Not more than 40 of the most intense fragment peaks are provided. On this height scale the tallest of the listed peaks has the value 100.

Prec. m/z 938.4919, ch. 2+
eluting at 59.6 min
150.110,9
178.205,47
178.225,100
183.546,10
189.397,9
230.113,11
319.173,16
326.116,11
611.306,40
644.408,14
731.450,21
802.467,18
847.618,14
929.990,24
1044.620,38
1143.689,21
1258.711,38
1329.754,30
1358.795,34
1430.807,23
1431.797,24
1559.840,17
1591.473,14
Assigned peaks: 319.173 -> y3 | 644.408 -> y6 | 731.450 -> y7 | 802.467 -> y8 | 929.990 -> prec-NH3++ | 1044.620 -> y9 | 1143.689 -> y10 | 1258.711 -> y11 | 1329.754 -> y12 | 1430.807 -> y13 | 1559.840 -> y14
Match: TSQETADVK(gg)ASVLLGSR (0.99)
Molecular formula: C77H134N24O30
Error: -0.3 ppm
Matched intensity: 44%
Bond coverage: 10 of 16
Protein's organism: Homo sapiens
Stretches of unproven order: T1-Q3, V12-L14, G15-R17

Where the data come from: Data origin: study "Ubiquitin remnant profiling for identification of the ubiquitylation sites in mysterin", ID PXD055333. Organism(s): Homo sapiens. Sample conditions: strain: HEK293T; material: cells; genotype: mysterin wild type overexpression; extract: K-ε-GG ubiquitin remnant peptide enrichment. Enzyme used for proteolysis: trypsin. Spectra from Orbitrap Fusion Lumos, fragmentation method HCD.